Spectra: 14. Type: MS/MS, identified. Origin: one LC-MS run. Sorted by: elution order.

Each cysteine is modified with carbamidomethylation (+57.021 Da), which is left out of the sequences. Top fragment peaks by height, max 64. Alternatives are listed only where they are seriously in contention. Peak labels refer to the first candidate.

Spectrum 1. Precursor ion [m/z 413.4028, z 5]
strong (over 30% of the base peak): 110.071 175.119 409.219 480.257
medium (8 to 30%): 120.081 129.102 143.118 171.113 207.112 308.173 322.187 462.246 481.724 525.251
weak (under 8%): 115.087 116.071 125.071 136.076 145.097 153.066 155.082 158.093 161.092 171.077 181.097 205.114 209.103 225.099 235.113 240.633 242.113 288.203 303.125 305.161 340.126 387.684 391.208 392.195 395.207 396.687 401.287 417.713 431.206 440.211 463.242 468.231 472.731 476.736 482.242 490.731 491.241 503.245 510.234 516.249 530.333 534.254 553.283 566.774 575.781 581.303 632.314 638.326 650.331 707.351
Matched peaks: 175.12 = y1, 553.28 = y5, 650.33 = y6, 417.71 = y8(2+), 468.23 = y9(2+), 472.73 = b8(2+), 158.09 = y1-NH3, 632.31 = y6-H2O, 305.16 = b3-H2O, 242.11 = internal-GSP, 110.07 = immonium H, 136.08 = immonium Y
Possible peptides:
* QPPYSPHHSPTPSPHGSPR: 90%
Protein: Nuclear factor of activated T-cells, cytoplasmic 1 (NFATC1, O95644)
Residues: 274-292
Residues whose order the peaks leave open: Q1-H8, S9-P10, P12-S13, H15-P18
Further peaks fit a co-eluting peptide: VAHSDKPGSTSTASFR, 4+, precursor 412.71. Ions: 171.11 = b2, 308.17 = b3, 322.19 = y2, 409.22 = y3, 480.26 = y4, 581.30 = y5, 638.33 = b6

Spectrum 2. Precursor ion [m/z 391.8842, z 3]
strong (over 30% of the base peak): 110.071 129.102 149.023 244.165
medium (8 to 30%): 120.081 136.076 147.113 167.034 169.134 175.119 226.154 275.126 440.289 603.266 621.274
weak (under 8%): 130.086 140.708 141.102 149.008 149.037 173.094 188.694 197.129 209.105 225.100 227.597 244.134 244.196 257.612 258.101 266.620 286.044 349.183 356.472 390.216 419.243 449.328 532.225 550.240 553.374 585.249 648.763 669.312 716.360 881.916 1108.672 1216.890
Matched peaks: 147.11 = y1, 244.17 = y2, 440.29 = y4, 553.37 = y5, 275.13 = b2, 550.24 = b5, 621.27 = b6, 129.10 = y1-H2O, 130.09 = y1-NH3, 226.15 = y2-H2O, 532.23 = b5-H2O, 266.62 = b5-H2O(2+), 603.27 = b6-H2O, 716.36 = b7-H2O, 110.07 = immonium H
Possible peptides:
* HHTSSAIPVPK: 99%
Protein: UV radiation resistance-associated gene protein (UVRAG, Q9P2Y5)
Residues: 469-479
Residues whose order the peaks leave open: T3-S5, P8-V9

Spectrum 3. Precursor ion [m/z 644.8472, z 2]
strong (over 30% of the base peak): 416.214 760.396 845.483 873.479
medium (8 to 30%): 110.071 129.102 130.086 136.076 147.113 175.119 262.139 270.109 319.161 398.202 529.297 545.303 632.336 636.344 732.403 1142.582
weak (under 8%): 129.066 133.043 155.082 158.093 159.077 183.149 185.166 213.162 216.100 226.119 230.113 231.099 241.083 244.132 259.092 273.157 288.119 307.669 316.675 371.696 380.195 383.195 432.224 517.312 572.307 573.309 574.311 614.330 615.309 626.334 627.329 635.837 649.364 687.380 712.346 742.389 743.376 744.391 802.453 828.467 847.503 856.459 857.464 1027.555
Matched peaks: 147.11 = y1, 262.14 = y2, 319.16 = y3, 416.21 = y4, 529.30 = y5, 744.39 = y7, 857.46 = y8, 432.22 = b4, 545.30 = b5, 632.34 = b6, 316.68 = b6(2+), 760.40 = b7, 873.48 = b8, 1027.56 = b10, 1142.58 = b11, 129.10 = y1-H2O, 130.09 = y1-NH3, 244.13 = y2-H2O, 398.20 = y4-H2O, 614.33 = b6-H2O, 615.31 = b6-NH3, 307.67 = b6-H2O(2+), 742.39 = b7-H2O, 743.38 = b7-NH3, 371.70 = b7-H2O(2+), 856.46 = b8-NH3, 517.31 = a5, 732.40 = a7, 845.48 = a8, 635.84 = parent-H2O(2+), 155.08 = internal-PG, 216.10 = internal-SQ, 270.11 = internal-PGD, 383.20 = internal-LPGD, 636.34 = parent-H2O(2+) M+1
Possible peptides:
* RSSTLSQLPGDK: 99%
Protein: C-Jun-amino-terminal kinase-interacting protein 4 (SPAG9, O60271)
Residues: 592-603
Residues whose order the peaks leave open: R1-T4

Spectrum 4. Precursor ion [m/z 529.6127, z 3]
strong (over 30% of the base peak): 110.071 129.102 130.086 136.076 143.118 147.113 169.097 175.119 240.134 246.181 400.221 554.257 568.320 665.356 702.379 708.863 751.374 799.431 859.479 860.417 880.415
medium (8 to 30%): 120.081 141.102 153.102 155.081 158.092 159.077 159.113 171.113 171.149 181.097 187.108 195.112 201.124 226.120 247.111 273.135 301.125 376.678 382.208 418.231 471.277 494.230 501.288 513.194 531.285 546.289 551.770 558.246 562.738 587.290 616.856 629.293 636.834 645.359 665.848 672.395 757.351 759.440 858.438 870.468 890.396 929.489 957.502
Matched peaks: 175.12 = y1, 568.32 = y5, 859.48 = y8, 636.83 = y11(2+), 708.86 = y13(2+), 171.11 = b2, 158.09 = y1-NH3, 153.10 = b2-H2O, 240.13 = b3-H2O, 143.12 = a2
Possible peptides:
* GLSGPCRPPPPPQAR: 99%
Protein: Serine/threonine-protein kinase 17A (STK17A, Q9UEE5)
Residues: 26-40
Residues whose order the peaks leave open: G1-L2, S3-G4, P5-R7, P11-A14
Further peaks fit a co-eluting peptide: VSAPGVQGDVK, 2+, precursor 528.79. Ions: 147.11 = y1, 187.11 = b2, 246.18 = y2, 418.23 = y4, 546.29 = y5, 645.36 = y6, 702.38 = y7, 799.43 = y8, 870.47 = y9, 957.50 = y10

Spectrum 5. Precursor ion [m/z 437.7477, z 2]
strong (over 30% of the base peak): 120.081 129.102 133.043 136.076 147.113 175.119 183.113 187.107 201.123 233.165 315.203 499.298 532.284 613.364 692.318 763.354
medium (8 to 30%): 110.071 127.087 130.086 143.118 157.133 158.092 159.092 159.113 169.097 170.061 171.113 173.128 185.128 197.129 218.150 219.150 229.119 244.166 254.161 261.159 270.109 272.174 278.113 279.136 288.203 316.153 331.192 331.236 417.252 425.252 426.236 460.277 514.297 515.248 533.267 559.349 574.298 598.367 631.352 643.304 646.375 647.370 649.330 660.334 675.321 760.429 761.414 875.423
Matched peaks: 147.11 = y1, 218.15 = y2, 331.24 = y3, 460.28 = y4, 559.35 = y5, 646.38 = y6, 229.12 = b2, 316.15 = b3, 129.10 = y1-H2O, 130.09 = y1-NH3, 201.12 = a2
Possible peptides:
* EVSVELAK: 90%
Protein: Telomere length regulation protein TEL2 homolog (TELO2, Q9Y4R8)
Residues: 551-558
Residues whose order the peaks leave open: E1-V2

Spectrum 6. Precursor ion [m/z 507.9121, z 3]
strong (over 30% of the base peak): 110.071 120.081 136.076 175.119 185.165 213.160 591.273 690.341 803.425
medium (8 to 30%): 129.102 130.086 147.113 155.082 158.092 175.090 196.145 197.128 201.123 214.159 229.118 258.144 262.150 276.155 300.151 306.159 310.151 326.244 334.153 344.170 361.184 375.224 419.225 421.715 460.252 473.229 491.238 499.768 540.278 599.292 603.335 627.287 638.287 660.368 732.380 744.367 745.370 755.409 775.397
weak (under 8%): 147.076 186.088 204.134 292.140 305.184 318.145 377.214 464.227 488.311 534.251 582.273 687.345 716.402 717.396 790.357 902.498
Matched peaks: 147.11 = y1, 276.16 = y2, 375.22 = y3, 488.31 = y4, 603.34 = y5, 732.38 = y6, 310.15 = b3, 464.23 = b5, 627.29 = b6, 790.36 = b7, 129.10 = y1-H2O, 130.09 = y1-NH3, 258.14 = y2-H2O, 155.08 = b2-H2O, 292.14 = b3-H2O, 599.29 = a6, 318.15 = internal-PGY, 110.07 = immonium H, 136.08 = immonium Y
Possible peptides:
* ATHPGYYEDLVEK: 99%
Protein: TBC1 domain family member 9 (TBC1D9, Q6ZT07)
Residues: 536-548
Residues whose order the peaks leave open: A1-H3, P4-G5
Further peaks fit a co-eluting peptide: DGPGFYTTR, 2+, precursor 507.24. Ions: 175.12 = y1, 377.21 = y3, 540.28 = y4, 687.35 = y5, 744.37 = y6

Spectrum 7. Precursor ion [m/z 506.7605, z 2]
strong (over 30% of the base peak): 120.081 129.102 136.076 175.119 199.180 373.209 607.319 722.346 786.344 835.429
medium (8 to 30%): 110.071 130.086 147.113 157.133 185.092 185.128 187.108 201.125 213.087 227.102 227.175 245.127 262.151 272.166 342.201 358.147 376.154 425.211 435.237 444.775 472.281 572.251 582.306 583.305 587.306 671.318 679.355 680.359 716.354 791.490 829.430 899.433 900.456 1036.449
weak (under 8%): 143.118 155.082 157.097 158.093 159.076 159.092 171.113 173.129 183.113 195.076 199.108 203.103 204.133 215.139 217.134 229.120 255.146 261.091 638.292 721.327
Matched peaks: 175.12 = y1, 262.15 = y2, 425.21 = y3, 572.25 = y4, 671.32 = y5, 786.34 = y6, 899.43 = y7, 227.18 = b2, 342.20 = b3, 158.09 = y1-NH3, 245.13 = y2-NH3, 607.32 = y5-CH4SO, 722.35 = y6-CH4SO, 835.43 = y7-CH4SO, 199.18 = a2, 136.08 = immonium Y
Possible peptides:
* ILDVM(ox)YSR: 99%
Protein: DNA-dependent protein kinase catalytic subunit (PRKDC, P78527)
Residues: 1876-1883
Residues whose order the peaks leave open: none

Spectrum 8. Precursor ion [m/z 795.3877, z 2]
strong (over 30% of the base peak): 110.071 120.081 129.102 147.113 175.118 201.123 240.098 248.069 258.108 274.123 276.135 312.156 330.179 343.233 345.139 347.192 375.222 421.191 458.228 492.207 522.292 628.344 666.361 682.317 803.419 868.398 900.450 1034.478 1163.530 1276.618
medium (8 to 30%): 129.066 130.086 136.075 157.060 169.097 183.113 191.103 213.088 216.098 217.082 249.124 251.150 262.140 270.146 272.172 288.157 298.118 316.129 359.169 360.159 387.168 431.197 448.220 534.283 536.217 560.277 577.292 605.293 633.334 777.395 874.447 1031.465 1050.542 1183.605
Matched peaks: 147.11 = y1, 343.23 = y3, 628.34 = y6, 900.45 = y9, 248.07 = b2, 129.10 = y1-H2O, 130.09 = y1-NH3
Possible peptides:
* SCLETVASNPGMPVK: 90%
Protein: Serine/threonine-protein kinase greatwall (MASTL, Q96GX5)
Residues: 270-284
Residues whose order the peaks leave open: S1-C2, L3-V6, A7-N9, P10-M12, P13-V14

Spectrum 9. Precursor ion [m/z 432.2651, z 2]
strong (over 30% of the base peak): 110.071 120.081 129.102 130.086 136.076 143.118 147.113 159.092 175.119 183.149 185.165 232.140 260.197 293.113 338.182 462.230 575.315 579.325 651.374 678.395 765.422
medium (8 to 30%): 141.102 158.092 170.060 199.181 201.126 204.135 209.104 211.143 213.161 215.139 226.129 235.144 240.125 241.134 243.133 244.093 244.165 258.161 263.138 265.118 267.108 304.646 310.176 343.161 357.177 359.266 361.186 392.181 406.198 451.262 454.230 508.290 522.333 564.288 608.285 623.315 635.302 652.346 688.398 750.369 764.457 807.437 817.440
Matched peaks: 147.11 = y1, 260.20 = y2, 359.27 = y3, 522.33 = y4, 651.37 = y5, 764.46 = y6, 213.16 = b2, 129.10 = y1-H2O, 130.09 = y1-NH3, 185.17 = a2, 392.18 = internal-EYV, 406.20 = internal-LEY, 136.08 = immonium Y
Possible peptides:
* VLEYVIK: 99%
Protein: Melanoma-associated antigen 1 (MAGEA1, P43355)
Residues: 279-285
Residues whose order the peaks leave open: none

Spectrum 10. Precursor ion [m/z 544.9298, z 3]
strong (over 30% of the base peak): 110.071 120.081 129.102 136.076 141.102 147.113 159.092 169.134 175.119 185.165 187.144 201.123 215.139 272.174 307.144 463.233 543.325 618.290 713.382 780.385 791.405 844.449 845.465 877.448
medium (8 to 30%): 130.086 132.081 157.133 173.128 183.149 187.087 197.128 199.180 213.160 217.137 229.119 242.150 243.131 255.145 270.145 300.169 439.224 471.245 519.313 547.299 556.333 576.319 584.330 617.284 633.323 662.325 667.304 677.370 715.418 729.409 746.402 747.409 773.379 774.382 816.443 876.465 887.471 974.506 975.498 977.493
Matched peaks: 175.12 = y1, 272.17 = y2, 547.30 = y4, 662.33 = y5, 471.25 = b4, 584.33 = b5, 713.38 = b6, 617.28 = b10(2+), 255.15 = y2-NH3, 556.33 = a5, 120.08 = immonium F, 159.09 = immonium W
Possible peptides:
* ARWGLEEEDFQPR: 99%
Protein: Endoplasmic reticulum protein SC65 (P3H4, Q92791)
Residues: 341-353
Residues whose order the peaks leave open: A1-G4
Further peaks fit a co-eluting peptide: LWNTLGVCK, 2+, precursor 545.79. Ions: 147.11 = y1, 300.17 = b2, 307.14 = y2, 463.23 = y4, 576.32 = y5, 677.37 = y6, 791.41 = y7, 977.49 = y8

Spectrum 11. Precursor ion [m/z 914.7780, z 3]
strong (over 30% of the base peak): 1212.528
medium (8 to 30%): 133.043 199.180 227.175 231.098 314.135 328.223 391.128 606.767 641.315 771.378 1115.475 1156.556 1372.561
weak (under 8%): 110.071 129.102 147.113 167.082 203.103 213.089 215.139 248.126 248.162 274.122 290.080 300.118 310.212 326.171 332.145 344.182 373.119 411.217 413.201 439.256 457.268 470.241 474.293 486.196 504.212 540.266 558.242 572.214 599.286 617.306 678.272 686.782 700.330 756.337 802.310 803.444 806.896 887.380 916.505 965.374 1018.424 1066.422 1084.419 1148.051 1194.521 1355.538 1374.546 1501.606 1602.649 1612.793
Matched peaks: 803.44 = y7, 1612.79 = y15, 806.90 = y15(2+), 1156.56 = y21(2+), 231.10 = b2, 332.15 = b3, 1148.05 = y21-NH3(2+), 213.09 = b2-H2O, 314.14 = b3-H2O, 413.20 = b4-H2O, 203.10 = a2, 110.07 = immonium H, 133.04 = immonium C(cam)
Possible peptides:
* TETVPPFQETPAGSSCHLNNLLSSR: 90%
Protein: Sorting nexin-19 (SNX19, Q92543)
Residues: 3-27
Residues whose order the peaks leave open: T1-E2, P5-T10, P11-L18, N19-R25
Further peaks fit a co-eluting peptide: LLTECPPMMDTEYTK, 2+, precursor 914.91. Ions: 147.11 = y1, 227.18 = b2, 248.16 = y2, 328.22 = b3, 457.27 = b4, 540.27 = y4, 641.32 = y5, 756.34 = y6, 887.38 = y7, 1018.42 = y8, 1115.48 = y9, 1212.53 = y10, 1372.56 = y11, 1501.61 = y12, 1602.65 = y13

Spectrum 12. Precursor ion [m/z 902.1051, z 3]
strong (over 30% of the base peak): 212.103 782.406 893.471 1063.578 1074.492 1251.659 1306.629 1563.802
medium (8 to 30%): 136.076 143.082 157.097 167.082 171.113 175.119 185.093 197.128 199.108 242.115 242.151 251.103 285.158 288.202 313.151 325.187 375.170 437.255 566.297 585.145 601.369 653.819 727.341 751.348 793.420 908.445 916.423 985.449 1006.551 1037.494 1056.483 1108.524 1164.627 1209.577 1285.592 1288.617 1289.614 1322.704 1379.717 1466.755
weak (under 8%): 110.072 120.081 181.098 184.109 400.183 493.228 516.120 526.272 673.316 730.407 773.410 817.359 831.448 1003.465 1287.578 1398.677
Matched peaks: 175.12 = y1, 437.26 = y3, 566.30 = y4, 793.42 = y6, 908.45 = y7, 1037.49 = y8, 1108.52 = y9, 1209.58 = y10, 1306.63 = y11, 653.82 = y11(2+), 817.36 = b8, 916.42 = b9, 1003.47 = b10, 1074.49 = b11, 1285.59 = b13, 1398.68 = b14, 1288.62 = y11-H2O, 1289.61 = y11-NH3, 985.45 = b10-H2O, 1056.48 = b11-H2O, 325.19 = internal-PNL, 375.17 = internal-MGSV, 136.08 = immonium Y
Possible peptides:
* YPSPPMGSVSAPNLPTAEDNLEYVR: 98%
Protein: Crk-like protein (CRKL, P46109)
Residues: 105-129
Residues whose order the peaks leave open: Y1-S8, P12-N13, N20-L21, Y23-V24
Further peaks fit a co-eluting peptide: AAVPSGASTGIYEALELR, 2+, precursor 902.97. Ions: 143.08 = b2, 242.15 = b3, 288.20 = y2, 601.37 = y5, 730.41 = y6, 893.47 = y7, 1063.58 = y9, 1164.63 = y10, 1251.66 = y11, 1322.70 = y12, 1379.72 = y13, 1466.76 = y14, 1563.80 = y15

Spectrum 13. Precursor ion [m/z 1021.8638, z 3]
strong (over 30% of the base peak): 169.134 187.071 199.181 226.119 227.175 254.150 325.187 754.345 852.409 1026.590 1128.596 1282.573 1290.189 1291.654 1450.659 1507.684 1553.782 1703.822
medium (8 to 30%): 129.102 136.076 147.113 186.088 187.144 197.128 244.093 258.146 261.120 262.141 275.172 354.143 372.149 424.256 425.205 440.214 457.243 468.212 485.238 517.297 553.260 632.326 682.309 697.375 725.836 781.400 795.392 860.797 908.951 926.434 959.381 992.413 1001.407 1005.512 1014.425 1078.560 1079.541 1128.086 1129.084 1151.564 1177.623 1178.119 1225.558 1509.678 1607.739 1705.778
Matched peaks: 147.11 = y1, 275.17 = y2, 517.30 = y4, 632.33 = y5, 1026.59 = y9, 1078.56 = y19(2+), 1128.09 = y20(2+), 1177.62 = y21(2+), 1290.19 = y23(2+), 187.07 = b2, 244.09 = b3, 372.15 = b4, 485.24 = b5, 129.10 = y1-H2O, 258.15 = y2-NH3, 354.14 = b4-H2O, 468.21 = b5-NH3, 1151.56 = b22-NH3(2+), 457.24 = a5, 325.19 = internal-PQV, 424.26 = internal-PQVV, 1178.12 = y21(2+) M+1
Possible peptides:
* GEGQLPQVVFSDGQQRPVDPALLDELQK: 90%
Protein: WD repeat-containing protein 81 (WDR81, Q562E7)
Residues: 1451-1478
Residues whose order the peaks leave open: G1-E2, P6-Q7, F10-D19, P20-L23, E25-L26
Further peaks fit a co-eluting peptide: LILPVGPAGGNQMLEQYDK, 2+, precursor 1022.03. Ions: 227.18 = b2, 262.14 = y2, 425.21 = y3, 553.26 = y4, 682.31 = y5, 795.39 = y6, 926.43 = y7, 1225.56 = y10, 1282.57 = y11, 1450.66 = y13, 1507.68 = y14

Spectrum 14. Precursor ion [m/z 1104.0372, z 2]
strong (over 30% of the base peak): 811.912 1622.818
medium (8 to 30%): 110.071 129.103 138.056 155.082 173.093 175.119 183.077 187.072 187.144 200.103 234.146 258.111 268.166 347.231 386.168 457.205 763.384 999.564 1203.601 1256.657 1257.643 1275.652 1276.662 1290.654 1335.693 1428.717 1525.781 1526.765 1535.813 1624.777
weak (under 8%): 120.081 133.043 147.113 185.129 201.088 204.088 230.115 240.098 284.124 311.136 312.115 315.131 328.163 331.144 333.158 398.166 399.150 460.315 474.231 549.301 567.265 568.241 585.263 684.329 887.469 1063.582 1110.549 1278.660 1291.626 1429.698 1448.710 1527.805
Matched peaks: 175.12 = y1, 999.56 = y9, 1256.66 = y11, 1428.72 = y13, 1525.78 = y14, 763.38 = y14(2+), 1622.82 = y15, 811.91 = y15(2+), 258.11 = b3, 386.17 = b4, 457.21 = b5, 585.26 = b6, 240.10 = b3-H2O, 568.24 = b6-NH3, 230.12 = a3, 155.08 = internal-PG, 185.13 = internal-LA, 187.07 = internal-GE, 200.10 = internal-QA, 315.13 = internal-GEQ, 328.16 = internal-QAQ, 398.17 = internal-PGDQ
Possible peptides:
* AGEQAQPPGDQEPEAVLAMLR: 90%
Protein: Integrator complex assembly factor BRAT1 (BRAT1, Q6PJG6)
Residues: 757-777
Residues whose order the peaks leave open: A1-E3, G9-D10, Q11-E12, P13-L20
Further peaks fit a co-eluting peptide: EAESCDCLQGFQLTHSLGGGTGSGMGTLLISK, 3+, precursor 1104.51. Ions: 147.11 = y1, 201.09 = b2, 234.15 = y2, 347.23 = y3, 460.32 = y4, 1063.58 = y11, 1335.69 = y15, 1535.81 = y17

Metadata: The biological material was derived from Homo sapiens. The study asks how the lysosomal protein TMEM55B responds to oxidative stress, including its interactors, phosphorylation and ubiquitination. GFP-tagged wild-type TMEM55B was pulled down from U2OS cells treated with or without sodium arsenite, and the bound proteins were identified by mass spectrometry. Sample details: strain: U2OS; material: cells; genotype: TMEM55B wild type-GFP expression (adenovirus); extract: GFP pull-down, gel band, chymotrypsin digest. Peptides were fragmented with HCD and the spectra were recorded on Orbitrap Fusion Lumos.